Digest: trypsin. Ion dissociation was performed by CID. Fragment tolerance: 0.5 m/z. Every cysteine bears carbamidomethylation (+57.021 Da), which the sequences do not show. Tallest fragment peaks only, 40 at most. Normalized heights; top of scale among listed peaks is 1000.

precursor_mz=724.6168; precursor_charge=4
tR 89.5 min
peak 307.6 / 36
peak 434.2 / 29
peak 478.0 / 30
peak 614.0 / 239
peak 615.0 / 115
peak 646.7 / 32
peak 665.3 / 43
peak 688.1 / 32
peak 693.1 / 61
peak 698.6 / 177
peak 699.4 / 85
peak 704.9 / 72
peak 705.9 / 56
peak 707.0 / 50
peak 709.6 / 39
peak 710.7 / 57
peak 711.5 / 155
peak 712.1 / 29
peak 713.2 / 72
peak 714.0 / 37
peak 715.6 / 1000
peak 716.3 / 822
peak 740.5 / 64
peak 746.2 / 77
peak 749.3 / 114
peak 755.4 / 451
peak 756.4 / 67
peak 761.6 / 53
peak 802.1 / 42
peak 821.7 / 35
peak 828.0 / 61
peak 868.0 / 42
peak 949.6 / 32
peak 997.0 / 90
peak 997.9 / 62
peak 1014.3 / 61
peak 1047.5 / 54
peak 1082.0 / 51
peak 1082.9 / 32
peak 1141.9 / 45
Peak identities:
715.6: y7
614.0: y6
698.6: b18(3+)
615.0: y6+i
997.0: b17(2+)
1047.5: b18(2+)
First choice: FETPLLHALTHFLEDDLTSTPTPGDK [unlikely]; alternatively FETPLLHALTHFLEDDITSTPTPGDK [unlikely]